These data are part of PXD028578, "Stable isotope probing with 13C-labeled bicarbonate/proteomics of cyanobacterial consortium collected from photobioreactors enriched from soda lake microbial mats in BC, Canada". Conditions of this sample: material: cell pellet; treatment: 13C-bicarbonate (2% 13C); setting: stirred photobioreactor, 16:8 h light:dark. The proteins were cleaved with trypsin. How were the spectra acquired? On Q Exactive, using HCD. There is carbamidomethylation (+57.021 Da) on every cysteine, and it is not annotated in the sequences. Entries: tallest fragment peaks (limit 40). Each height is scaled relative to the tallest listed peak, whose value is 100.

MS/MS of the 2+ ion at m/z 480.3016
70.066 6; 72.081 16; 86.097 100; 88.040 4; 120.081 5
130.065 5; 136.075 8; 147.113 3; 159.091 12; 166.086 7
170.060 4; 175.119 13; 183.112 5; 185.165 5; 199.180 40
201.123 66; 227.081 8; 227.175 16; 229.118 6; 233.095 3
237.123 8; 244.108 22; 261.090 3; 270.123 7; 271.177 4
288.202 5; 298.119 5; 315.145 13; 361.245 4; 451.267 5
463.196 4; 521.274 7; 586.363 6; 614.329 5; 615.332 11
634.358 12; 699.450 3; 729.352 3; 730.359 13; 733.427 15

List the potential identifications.
1. LLVLCTLK, 98%

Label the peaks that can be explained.
72.081 = Imm-V; 86.097 = Imm-L/I; 147.113 = y(1); 199.180 = a(2); 227.175 = b(2); 361.245 = y(3); 521.274 = y(4); 634.358 = y(5); 733.427 = y(6)

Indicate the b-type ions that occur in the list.
b2.

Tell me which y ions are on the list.
y1, y3, y4, y5 and y6.

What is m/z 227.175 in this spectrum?
m/z 227.175 is b(2): the first 2 residues (LL), charge 1+.

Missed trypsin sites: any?
None present.